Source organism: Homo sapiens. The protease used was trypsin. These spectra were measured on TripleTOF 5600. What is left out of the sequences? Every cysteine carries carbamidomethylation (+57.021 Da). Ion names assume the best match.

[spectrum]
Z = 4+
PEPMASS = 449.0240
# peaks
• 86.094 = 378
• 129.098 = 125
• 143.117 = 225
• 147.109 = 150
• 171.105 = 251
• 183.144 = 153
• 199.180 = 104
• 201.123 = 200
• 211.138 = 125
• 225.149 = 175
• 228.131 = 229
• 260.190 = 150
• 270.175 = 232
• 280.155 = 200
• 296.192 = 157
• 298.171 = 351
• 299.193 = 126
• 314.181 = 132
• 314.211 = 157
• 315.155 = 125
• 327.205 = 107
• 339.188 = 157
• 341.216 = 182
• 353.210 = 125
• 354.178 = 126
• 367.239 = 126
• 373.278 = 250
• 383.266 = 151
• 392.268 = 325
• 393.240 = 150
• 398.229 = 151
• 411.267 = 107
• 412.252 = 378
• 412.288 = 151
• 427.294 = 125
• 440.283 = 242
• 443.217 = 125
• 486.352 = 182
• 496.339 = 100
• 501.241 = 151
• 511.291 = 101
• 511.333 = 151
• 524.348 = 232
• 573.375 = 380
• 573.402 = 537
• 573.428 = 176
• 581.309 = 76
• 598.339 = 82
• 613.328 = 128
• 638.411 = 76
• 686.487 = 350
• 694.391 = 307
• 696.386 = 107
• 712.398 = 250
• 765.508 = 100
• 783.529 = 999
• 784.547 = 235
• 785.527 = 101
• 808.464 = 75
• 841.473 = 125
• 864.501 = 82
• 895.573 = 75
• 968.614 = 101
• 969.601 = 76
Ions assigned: {"373.28": "y3", "573.40": "y5", "686.49": "y6", "783.53": "y7", "392.27": "y7(2+)", "968.61": "y9", "383.27": "b4", "440.28": "b5", "511.33": "b6", "712.40": "b9", "694.39": "b9-H2O", "864.50": "b11-H2O", "143.12": "a2", "412.29": "a5", "341.22": "int(AVLG)", "427.29": "int(LSLL)", "524.35": "int(PLSLL)", "86.09": "immonium L/I"}
Peptide: VAVLGASGGIGQPLSLLLK
Certainty: 99%
Not ruled out: nothing close
Mods: none
Precursor mass error: -8.5 ppm
Bond coverage: 9 of 18
Protein's organism: Homo sapiens
Observed mass: 1792.067 Da
Residues whose order the peaks leave open: V1-L4, S7-G9, G11-Q12, S15-L16, L17-K19